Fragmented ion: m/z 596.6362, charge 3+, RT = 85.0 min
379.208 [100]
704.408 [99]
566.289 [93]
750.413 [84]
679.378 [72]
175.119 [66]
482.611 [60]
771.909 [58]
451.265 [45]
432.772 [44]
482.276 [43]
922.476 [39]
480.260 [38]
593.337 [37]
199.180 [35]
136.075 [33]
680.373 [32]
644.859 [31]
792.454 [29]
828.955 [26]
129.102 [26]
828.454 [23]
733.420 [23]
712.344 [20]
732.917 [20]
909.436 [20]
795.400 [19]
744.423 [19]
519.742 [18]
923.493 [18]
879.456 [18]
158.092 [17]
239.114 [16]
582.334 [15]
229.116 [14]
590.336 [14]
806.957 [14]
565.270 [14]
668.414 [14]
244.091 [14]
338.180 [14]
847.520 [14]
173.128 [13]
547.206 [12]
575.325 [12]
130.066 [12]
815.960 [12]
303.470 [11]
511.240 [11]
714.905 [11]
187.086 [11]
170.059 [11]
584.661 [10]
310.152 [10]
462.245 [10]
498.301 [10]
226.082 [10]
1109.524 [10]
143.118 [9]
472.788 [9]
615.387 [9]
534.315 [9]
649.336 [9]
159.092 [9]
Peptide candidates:
1. HTALGLSDNEAIDIYR, 0.99
Formula: C77H122N22O27
Intensity explained: 42%
Cleavages seen: 13 of 15
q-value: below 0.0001
From protein: 2-oxoisovalerate dehydrogenase subunit alpha (BATR1942_10330, A0ABM5LYH4)
Protein positions: 6-21
Order not shown by the fragments: H1-T2, L4-G5
Annotated peaks:
Y immonium 136.075
y1-NH3 158.092
y1 175.119
int(NE-H2O) 226.082
int(ID) 229.116
b2 239.114
int(NE) 244.091
b3 310.152
y2 338.180
y3 451.265
b5-H2O 462.245
b5 480.260
b10-NH3^2+ 511.240
b10^2+ 519.742
y4 566.289
b6-H2O 575.325
b6 593.337
y5 679.378
b7 680.373
y6 750.413
b8 795.400
y7 879.456
b9 909.436
b11 1109.524
Probably mixed in: LIDRPIRPLFADGFR, charge 3, m/z 596.01; its peaks: y3 379.208, b4 498.301, y5 565.270, y6 712.344, y8 922.476

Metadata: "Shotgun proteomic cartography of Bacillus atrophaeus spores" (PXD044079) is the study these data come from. Biological source: Bacillus atrophaeus ATCC 9372. The protein sample was treated with trypsin for digestion. MS used: Q Exactive HF.